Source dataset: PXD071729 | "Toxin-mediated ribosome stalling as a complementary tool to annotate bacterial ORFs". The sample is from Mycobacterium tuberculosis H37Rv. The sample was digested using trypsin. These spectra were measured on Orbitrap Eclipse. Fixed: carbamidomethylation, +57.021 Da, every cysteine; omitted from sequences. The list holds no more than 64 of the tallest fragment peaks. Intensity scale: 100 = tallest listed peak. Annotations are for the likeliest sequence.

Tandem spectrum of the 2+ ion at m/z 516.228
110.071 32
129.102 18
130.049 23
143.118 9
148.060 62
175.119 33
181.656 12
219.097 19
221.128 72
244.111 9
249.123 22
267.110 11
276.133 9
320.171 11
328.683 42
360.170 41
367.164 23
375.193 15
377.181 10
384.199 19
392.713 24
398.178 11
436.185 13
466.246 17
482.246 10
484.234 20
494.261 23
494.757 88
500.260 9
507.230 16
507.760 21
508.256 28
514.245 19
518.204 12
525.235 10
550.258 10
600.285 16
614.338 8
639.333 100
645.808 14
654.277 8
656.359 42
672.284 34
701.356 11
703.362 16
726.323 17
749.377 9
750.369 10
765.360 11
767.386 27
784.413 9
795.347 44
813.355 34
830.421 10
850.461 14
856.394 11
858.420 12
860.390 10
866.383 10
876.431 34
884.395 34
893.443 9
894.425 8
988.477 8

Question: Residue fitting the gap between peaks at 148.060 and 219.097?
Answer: A difference of 71.037 is observed; it matches alanine (A), residue mass 71.037.

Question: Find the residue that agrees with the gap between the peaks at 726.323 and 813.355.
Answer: Gap 87.032: serine (S), residue mass 87.032.

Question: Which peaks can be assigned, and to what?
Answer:
- 148.060: y_1
- 795.347: b_8-H2O
- 360.170: b_3
- 672.284: y_7
- 884.395: b_9
- 813.355: b_8
- 130.049: y_1-H2O
- 219.097: y_2
- 514.245: b_5
- 726.323: b_7
- 518.204: y_5
- 856.394: a_9
- 398.178: b_8-H2O++
- 866.383: b_9-H2O
- 654.277: y_7-H2O

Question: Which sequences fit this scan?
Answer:
1. KACPGPDSAE - 0.99

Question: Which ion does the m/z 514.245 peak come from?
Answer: The identity of the m/z 514.245 peak is b_5: the first 5 residues (KACPG), charge 1+.

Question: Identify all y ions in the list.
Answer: y1, y2, y5 and y7.